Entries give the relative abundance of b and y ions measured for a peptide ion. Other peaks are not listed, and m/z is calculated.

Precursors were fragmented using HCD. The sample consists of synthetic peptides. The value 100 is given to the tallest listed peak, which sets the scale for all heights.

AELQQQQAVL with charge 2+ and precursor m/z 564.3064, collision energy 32
132.102 70 y1
201.087 100 b2
231.170 53 y2
314.171 37 b3
442.230 41 b4
570.288 56 b5
698.347 59 b6
826.405 66 b7
897.442 70 b8

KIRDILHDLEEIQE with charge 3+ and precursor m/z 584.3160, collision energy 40
148.060 39 y1
276.119 5 y2
398.287 2 b3
438.774 22 b7^2
496.288 100 b8^2
513.314 6 b4
552.830 41 b9^2
617.351 59 b10^2
626.398 5 b5
681.872 59 b11^2
738.414 5 b12^2
739.482 18 b6
876.541 9 b7
991.568 12 b8
1104.652 2 b9
1233.695 2 b10

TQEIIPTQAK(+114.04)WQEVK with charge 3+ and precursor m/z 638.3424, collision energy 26
147.113 6 y1
230.114 40 b2
246.181 6 y2
359.156 16 b3
375.224 3 y3
466.253 3 y6^2
472.240 14 b4
501.772 4 y7^2
503.282 4 y4
565.801 2 y8^2
585.324 10 b5
616.325 2 y9^2
664.852 100 y10^2
682.377 1 b6
689.362 15 y5
721.394 27 y11^2
777.936 6 y12^2
783.425 1 b7
842.457 25 y13^2
931.500 8 y6
1002.537 11 y7
1130.595 4 y8
1231.643 1 y9
1328.696 15 y10

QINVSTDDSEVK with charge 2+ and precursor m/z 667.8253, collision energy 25
147.113 6 y1
242.150 24 b2
246.181 7 y2
356.193 11 b3
375.224 1 y3
455.261 9 b4
462.256 6 y4
490.233 1 y9^2
542.293 2 b5
547.254 2 y10^2
577.283 5 y5
603.796 1 y11^2
692.310 9 y6
793.357 22 y7
880.389 100 y8
979.458 16 y9
1093.501 49 y10
1206.585 2 y11

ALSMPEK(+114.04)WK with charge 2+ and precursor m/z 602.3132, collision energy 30
147.113 13 y1
185.128 23 b2
272.160 30 b3
333.192 7 y2
401.216 31 y5^2
466.737 6 y6^2
575.330 9 y3
704.373 4 y4
801.425 100 y5
871.434 2 b7
932.466 11 y6
1019.498 46 y7

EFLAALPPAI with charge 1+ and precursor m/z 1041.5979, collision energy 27
300.192 4 y3
390.202 2 b3
397.245 100 y4
461.239 3 b4
510.329 4 y5
532.277 13 b5
645.361 6 b6

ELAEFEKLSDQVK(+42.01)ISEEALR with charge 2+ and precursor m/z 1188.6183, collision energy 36
175.119 39 y1
243.134 54 b2
288.203 4 y2
314.171 45 b3
359.240 29 y3
443.214 31 b4
488.283 32 y4
590.282 6 b5
617.325 6 y5
704.357 65 y6
719.325 10 b6
817.441 38 y7
829.460 14 y14^2
847.420 3 b7
960.504 13 b8
987.547 56 y8
1047.536 3 b9
1086.615 29 y9
1162.563 3 b10
1214.674 71 y10
1329.701 36 y11
1416.733 100 y12
1529.817 57 y13
1657.912 21 y14
1786.954 5 y15

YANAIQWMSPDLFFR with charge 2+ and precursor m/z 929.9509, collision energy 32
175.119 20 y1
235.108 23 b2
322.187 9 y2
349.151 73 b3
420.188 71 b4
469.256 12 y3
533.272 14 b5
582.340 59 y4
661.330 4 b6
697.367 4 y5
794.420 53 y6
847.410 6 b7
881.452 73 y7
1012.492 77 y8
1198.571 100 y9
1326.630 93 y10
1439.714 32 y11
1510.751 7 y12

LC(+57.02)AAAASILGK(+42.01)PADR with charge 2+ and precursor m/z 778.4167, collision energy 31
175.119 28 y1
274.122 33 b2
290.146 2 y2
345.159 37 b3
416.196 15 b4
458.236 79 y4
487.233 13 b5
558.270 8 b6
628.341 15 y5
645.302 5 b7
685.363 100 y6
758.387 4 b8
798.447 96 y7
911.531 37 y8
998.563 94 y9
1069.600 85 y10
1140.637 62 y11
1211.674 36 y12
1282.711 50 y13
1442.742 1 y14

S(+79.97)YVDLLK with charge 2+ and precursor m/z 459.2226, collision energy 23
147.113 11 y1
260.197 6 y2
294.192 2 y5^2
331.069 2 b2
373.281 4 y3
375.723 3 y6^2
430.137 2 b3
488.308 34 y4
587.376 100 y5
750.440 31 y6

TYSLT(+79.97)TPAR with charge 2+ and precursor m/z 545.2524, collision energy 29
175.119 26 y1
265.118 66 b2
343.209 46 y3
352.150 22 b3
444.257 39 y4
494.729 16 y8^2
625.271 10 y5
738.355 10 y6
825.387 100 y7

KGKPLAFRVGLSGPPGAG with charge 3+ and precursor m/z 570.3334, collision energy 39
147.076 13 y2
186.124 13 b2
204.098 1 y3
301.151 17 y4
314.219 21 b3
398.203 9 y5
411.271 2 b4
449.785 1 b8^2
524.355 1 b5
527.830 4 b10^2
584.372 4 b11^2
595.393 1 b6
627.888 5 b12^2
656.398 100 b13^2
704.925 7 b14^2
781.962 11 b16^2
1311.790 2 b13

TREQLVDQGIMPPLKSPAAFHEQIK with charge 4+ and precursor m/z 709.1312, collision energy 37
147.113 13 y1
258.132 2 b4^2
258.156 3 b2
260.197 7 y2
314.674 5 b5^2
315.171 2 y8^3
327.682 10 y5^2
364.208 2 b6^2
387.199 9 b3
388.255 11 y3
401.216 3 y6^2
421.722 5 b7^2
436.735 1 y7^2
485.751 3 b8^2
489.277 10 y13^3
514.262 24 b9^2
515.257 35 b4
517.298 17 y4
520.780 8 y9^2
521.628 25 y14^3
564.296 6 y10^2
565.308 2 y15^3
628.341 67 b5
654.357 28 y5
684.885 5 y12^2
727.410 40 b6
733.412 28 y13^2
781.938 100 y14^2
801.425 12 y6
842.437 58 b7
847.458 6 y15^2
859.456 4 y23^3
872.462 10 y7
932.511 4 y17^2
943.500 6 y8
970.495 11 b8
1027.517 88 b9
1040.552 36 y9
1127.584 30 y10
1140.601 25 b10
1255.679 11 y11
1271.641 13 b11
1368.763 5 y12
1465.816 9 y13
1562.869 5 y14